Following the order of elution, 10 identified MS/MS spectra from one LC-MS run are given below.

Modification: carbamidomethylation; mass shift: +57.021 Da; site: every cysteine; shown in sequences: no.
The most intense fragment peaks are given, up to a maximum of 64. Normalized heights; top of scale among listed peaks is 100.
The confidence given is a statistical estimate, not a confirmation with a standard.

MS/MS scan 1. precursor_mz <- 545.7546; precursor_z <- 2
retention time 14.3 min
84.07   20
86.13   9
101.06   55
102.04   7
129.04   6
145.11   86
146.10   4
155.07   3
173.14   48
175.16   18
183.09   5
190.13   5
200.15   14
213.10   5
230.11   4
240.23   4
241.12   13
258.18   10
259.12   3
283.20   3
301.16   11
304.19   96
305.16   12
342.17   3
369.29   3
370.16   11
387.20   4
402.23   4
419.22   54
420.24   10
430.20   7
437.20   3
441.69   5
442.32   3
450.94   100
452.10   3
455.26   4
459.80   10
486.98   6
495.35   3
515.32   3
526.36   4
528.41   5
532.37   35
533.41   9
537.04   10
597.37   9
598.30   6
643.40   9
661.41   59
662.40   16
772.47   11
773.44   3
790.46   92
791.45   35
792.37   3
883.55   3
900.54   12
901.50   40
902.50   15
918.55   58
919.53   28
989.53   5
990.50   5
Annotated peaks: 86.13 is imm. L/I, 145.11 is a2, 155.07 is b2-18, 173.14 is b2, 175.16 is y1, 283.20 is b3-18, 301.16 is b3, 304.19 is y2, 419.22 is y3, 420.24 is y3 isotope, 430.20 is b4, 450.94 is y7-18^2, 459.80 is y7^2, 495.35 is y8^2, 515.32 is y4-17, 532.37 is y4, 533.41 is y4 isotope, 537.04 is prec-18^2, 643.40 is y5-18, 661.41 is y5, 662.40 is y5 isotope, 772.47 is y6-18, 790.46 is y6, 791.45 is y6 isotope, 900.54 is y7-18, 918.55 is y7, 919.53 is y7 isotope, 989.53 is y8
Interpretation: TAQEEIDER (high, 99%)
Chemical formula: C43H71N13O20
Matched intensity: 73%
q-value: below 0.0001

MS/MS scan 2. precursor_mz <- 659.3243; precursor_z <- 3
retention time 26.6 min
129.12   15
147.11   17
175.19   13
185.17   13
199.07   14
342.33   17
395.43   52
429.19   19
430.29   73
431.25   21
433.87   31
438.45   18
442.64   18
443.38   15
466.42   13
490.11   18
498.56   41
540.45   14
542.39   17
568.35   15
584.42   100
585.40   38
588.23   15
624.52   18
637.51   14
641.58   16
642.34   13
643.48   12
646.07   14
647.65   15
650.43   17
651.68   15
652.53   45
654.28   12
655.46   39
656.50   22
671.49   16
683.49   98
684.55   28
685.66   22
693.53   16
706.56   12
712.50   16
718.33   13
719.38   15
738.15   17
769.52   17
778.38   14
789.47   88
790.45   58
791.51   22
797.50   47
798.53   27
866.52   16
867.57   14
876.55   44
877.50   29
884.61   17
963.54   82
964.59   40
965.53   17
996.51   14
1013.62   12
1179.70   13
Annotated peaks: 129.12 is a1 or y1-18, 147.11 is y1, 342.33 is b7^2, 395.43 is y7^2, 430.29 is b4, 431.25 is b4 isotope, 433.87 is b9-18^2, 498.56 is b10-18^2, 584.42 is b6, 585.40 is b6 isotope, 647.65 is y12^2, 655.46 is a7, 683.49 is b7, 684.55 is b7 isotope, 769.52 is a8, 789.47 is y7, 790.45 is y7 isotope, 797.50 is b8, 798.53 is b8 isotope, 866.52 is b9-18, 876.55 is y8, 877.50 is y8 isotope, 884.61 is b9, 963.54 is y9, 964.59 is y9 isotope, 1013.62 is b10, 1179.70 is y11
Interpretation: RSVSPGVNSESSPSDELTK (high, 99%)
Chemical formula: C80H134N24O34
Matched intensity: 64%
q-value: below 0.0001

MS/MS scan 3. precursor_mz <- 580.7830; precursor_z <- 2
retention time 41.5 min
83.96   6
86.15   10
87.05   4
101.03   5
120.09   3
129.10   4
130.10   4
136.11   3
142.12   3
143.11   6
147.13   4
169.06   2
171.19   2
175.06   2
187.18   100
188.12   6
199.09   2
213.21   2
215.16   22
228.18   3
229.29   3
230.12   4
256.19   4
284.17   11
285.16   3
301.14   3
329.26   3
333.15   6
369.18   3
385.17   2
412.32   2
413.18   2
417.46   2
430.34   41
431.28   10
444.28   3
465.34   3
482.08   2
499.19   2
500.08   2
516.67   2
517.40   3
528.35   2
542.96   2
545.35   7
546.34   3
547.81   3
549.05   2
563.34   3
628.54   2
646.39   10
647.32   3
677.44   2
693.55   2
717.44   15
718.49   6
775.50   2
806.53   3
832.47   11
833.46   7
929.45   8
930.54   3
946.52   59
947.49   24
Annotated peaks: 86.15 is imm. L/I, 129.10 is y1-18, 147.13 is y1, 187.18 is a2, 215.16 is b2, 329.26 is b3, 333.15 is y2, 412.32 is y3-18, 430.34 is y3, 431.28 is y3 isotope, 444.28 is b4, 528.35 is y4-17, 545.35 is y4, 546.34 is y4 isotope, 646.39 is y5, 647.32 is y5 isotope, 717.44 is y6, 718.49 is y6 isotope, 832.47 is y7, 833.46 is y7 isotope, 929.45 is y8-17, 930.54 is y8-17 isotope, 946.52 is y8, 947.49 is y8 isotope
Interpretation: TLNDATDPWK (high, 99%)
Chemical formula: C51H77N13O18
Matched intensity: 75%
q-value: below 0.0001

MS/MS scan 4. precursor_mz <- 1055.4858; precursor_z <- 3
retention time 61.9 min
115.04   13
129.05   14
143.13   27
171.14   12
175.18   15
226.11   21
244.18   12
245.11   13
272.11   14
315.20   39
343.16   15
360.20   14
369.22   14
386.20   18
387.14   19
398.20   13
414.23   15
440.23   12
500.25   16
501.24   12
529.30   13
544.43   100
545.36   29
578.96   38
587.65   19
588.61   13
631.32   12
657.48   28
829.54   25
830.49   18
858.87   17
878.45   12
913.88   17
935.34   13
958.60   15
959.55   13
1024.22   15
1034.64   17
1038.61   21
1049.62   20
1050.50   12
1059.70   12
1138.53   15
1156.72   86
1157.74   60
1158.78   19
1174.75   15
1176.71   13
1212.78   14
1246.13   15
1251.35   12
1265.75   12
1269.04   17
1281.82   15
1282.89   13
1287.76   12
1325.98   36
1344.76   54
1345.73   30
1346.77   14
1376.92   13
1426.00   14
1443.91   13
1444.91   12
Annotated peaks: 143.13 is b2, 244.18 is y2-18, 315.20 is b4, 414.23 is b5, 529.30 is b6, 544.43 is y5, 545.36 is y5 isotope, 578.96 is y11^2, 657.48 is y6, 829.54 is y8, 958.60 is y9, 1049.62 is prec-18^3, 1059.70 is y10, 1156.72 is y11, 1157.74 is y11 isotope, 1287.76 is y12, 1344.76 is y13, 1345.73 is y13 isotope, 1426.00 is y28^2, 1443.91 is y14 or b30-17^2
Interpretation: AAGDVDTSTTTTAVDEDAVGMPTEGDIPKGDK (fairly high, 90%)
Chemical formula: C129H210N34O56S
Matched intensity: 49%
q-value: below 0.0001

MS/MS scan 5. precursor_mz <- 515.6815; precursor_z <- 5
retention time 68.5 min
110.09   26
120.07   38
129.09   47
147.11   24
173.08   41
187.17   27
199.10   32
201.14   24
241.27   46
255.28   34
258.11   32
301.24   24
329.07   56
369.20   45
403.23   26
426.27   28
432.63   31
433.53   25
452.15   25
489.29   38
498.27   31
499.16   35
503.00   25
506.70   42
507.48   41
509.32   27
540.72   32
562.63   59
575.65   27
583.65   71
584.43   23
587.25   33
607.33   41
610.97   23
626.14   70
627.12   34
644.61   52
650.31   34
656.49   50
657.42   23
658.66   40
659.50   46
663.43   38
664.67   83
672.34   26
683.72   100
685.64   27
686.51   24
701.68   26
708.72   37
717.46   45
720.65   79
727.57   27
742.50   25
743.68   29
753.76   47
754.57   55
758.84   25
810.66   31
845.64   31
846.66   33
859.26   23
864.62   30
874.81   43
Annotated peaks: 110.09 is imm. H, 129.09 is y1-18, 147.11 is y1, 173.08 is a2, 201.14 is b2, 258.11 is b3, 301.24 is a4, 426.27 is b5, 503.00 is y14^3, 509.32 is b6-18, 583.65 is y17^3, 607.33 is y18^3, 656.49 is y6, 657.42 is y6 isotope, 664.67 is y20^3, 685.64 is y13^2, 727.57 is y7, 743.68 is b24^3 or y23-18^3, 810.66 is y15^2, 864.62 is y8, 874.81 is y17^2
Interpretation: LSGAPTGDGAGALHALHALHAPVLAEK (high, 99%)
Chemical formula: C114H184N34O34
Matched intensity: 31%
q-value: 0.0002

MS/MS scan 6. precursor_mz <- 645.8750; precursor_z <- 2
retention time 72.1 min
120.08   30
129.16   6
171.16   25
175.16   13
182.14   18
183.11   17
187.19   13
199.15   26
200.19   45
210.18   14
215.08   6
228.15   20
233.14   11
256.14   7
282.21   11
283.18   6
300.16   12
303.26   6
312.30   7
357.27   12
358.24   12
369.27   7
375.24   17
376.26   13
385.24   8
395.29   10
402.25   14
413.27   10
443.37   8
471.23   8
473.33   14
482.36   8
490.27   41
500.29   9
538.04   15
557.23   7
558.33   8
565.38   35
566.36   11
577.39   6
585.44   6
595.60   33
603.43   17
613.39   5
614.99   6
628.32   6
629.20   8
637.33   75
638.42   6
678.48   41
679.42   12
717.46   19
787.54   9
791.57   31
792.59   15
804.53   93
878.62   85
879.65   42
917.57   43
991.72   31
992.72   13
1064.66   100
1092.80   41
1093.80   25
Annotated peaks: 171.16 is a2, 175.16 is y1, 182.14 is b2-17, 199.15 is b2, 282.21 is b3-18, 300.16 is b3, 303.26 is y2, 395.29 is b4-18, 402.25 is y3, 413.27 is b4, 482.36 is b5-18, 500.29 is b5, 538.04 is y9-18^2, 565.38 is y4, 566.36 is y4 isotope, 585.44 is a6, 595.60 is y10^2, 613.39 is b6, 637.33 is prec-18^2, 678.48 is y5, 679.42 is y5 isotope, 791.57 is y6, 792.59 is y6 isotope, 878.62 is y7, 879.65 is y7 isotope, 991.72 is y8, 992.72 is y8 isotope, 1092.80 is y9, 1093.80 is y9 isotope
Interpretation: TPTLSLLYVQR (high, 99%)
Chemical formula: C59H99N15O17
Matched intensity: 51%
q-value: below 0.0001

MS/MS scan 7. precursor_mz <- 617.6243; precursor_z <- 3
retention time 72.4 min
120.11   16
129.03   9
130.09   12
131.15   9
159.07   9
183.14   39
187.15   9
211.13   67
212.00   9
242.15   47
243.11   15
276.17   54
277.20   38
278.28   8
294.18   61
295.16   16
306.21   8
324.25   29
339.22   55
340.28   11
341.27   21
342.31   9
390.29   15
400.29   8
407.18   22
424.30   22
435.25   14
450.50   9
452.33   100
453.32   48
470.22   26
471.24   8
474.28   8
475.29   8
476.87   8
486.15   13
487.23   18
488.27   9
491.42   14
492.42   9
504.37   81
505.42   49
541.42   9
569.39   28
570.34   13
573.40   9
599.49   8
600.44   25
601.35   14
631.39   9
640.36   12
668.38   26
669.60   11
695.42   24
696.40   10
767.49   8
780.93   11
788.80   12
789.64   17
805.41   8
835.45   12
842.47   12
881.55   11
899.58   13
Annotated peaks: 159.07 is imm. W, 187.15 is y2-17, 294.18 is b3-18, 450.50 is y8^2, 474.28 is y4-17, 476.87 is b9^2 or y9-18^2, 486.15 is y9^2, 491.42 is y4, 569.39 is b5, 570.34 is b5 isotope, 668.38 is b6, 695.42 is y6, 696.40 is y6 isotope, 767.49 is b7, 842.47 is y7, 881.55 is b8, 899.58 is y8
Interpretation: VPDWAVVNAGM[Oxidation]GM[Oxidation]WTGK (high, 99%)
Chemical formula: C82H123N21O24S2
Matched intensity: 21%
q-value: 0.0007

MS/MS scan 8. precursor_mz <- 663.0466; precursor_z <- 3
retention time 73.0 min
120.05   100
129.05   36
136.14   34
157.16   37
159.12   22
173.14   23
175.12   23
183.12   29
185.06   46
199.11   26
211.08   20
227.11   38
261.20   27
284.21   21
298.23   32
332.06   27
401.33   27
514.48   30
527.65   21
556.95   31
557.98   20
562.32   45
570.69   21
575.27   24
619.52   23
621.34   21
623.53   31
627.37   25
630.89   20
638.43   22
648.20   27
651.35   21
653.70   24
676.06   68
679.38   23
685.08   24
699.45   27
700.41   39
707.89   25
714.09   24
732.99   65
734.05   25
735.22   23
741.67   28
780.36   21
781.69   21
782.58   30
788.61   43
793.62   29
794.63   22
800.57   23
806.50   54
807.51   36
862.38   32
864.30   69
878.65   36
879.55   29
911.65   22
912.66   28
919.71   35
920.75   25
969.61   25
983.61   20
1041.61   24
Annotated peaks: 129.05 is y1-18, 157.16 is a2, 185.06 is b2, 199.11 is y3^2, 284.21 is y2, 298.23 is b3, 806.50 is y8, 919.71 is y9, 920.75 is y9 isotope, 969.61 is b10
Interpretation: LALASSESPLVLGSPPALHK (fairly high, 90%)
Chemical formula: C90H151N23O27
Matched intensity: 17%
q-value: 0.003

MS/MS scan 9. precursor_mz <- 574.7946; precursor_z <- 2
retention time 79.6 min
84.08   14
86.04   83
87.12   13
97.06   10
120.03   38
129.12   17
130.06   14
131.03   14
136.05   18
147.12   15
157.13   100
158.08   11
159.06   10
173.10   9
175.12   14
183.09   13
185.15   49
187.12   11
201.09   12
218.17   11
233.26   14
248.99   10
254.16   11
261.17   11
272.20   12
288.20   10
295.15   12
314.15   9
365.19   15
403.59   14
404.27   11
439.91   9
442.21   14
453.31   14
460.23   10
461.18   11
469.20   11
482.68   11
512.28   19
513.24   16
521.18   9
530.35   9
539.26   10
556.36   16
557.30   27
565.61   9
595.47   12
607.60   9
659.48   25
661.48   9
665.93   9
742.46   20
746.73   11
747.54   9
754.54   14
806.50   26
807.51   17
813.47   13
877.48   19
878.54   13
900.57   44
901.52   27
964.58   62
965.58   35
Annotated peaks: 86.04 is imm. L/I, 120.03 is imm. F, 129.12 is y1-18, 147.12 is y1, 157.13 is a2, 185.15 is b2, 218.17 is y2, 254.16 is b3-18, 272.20 is b3, 365.19 is y3, 512.28 is y4, 539.26 is y9^2, 659.48 is y5, 806.50 is y6, 807.51 is y6 isotope, 877.48 is y7, 878.54 is y7 isotope, 964.58 is y8, 965.58 is y8 isotope
Interpretation: ALSAFM[Oxidation]FFAK (high, 99%)
Chemical formula: C56H81N11O13S
Matched intensity: 49%
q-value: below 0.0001

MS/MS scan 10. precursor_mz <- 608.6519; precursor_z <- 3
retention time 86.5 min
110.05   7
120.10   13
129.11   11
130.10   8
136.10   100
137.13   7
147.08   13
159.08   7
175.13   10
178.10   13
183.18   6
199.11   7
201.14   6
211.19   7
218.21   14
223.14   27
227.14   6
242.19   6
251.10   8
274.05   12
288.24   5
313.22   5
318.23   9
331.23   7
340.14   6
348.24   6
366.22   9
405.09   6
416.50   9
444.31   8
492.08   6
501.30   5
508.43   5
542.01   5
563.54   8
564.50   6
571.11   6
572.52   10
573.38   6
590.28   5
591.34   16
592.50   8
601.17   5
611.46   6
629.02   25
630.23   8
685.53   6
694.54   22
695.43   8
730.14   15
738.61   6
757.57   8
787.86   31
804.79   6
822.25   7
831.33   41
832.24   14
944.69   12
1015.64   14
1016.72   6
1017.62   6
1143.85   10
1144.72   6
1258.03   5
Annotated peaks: 110.05 is imm. H, 129.11 is y1-18, 136.10 is imm. Y, 147.08 is y1, 201.14 is y2-17, 218.21 is y2, 223.14 is a2, 251.10 is b2, 313.22 is y3-18, 331.23 is y3, 366.22 is b3, 416.50 is y7^2, 444.31 is y4, 508.43 is y9^2, 572.52 is y10^2, 629.02 is y11^2, 694.54 is y6 or y12^2, 730.14 is y13^2, 787.86 is y14^2, 831.33 is y15^2 or y7, 944.69 is y8, 1015.64 is y9, 1016.72 is y9 isotope, 1143.85 is y10, 1144.72 is y10 isotope
Interpretation: YSDAMLQALHSYLLAK (high, 99%)
Chemical formula: C83H130N20O24S
Matched intensity: 59%
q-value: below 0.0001

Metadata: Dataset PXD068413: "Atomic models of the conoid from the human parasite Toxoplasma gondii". Species sampled: Toxoplasma gondii. Proteins were proteolysed with trypsin. The peptides were measured on Orbitrap Eclipse. MS2 resolution: low (0.5 m/z tolerance).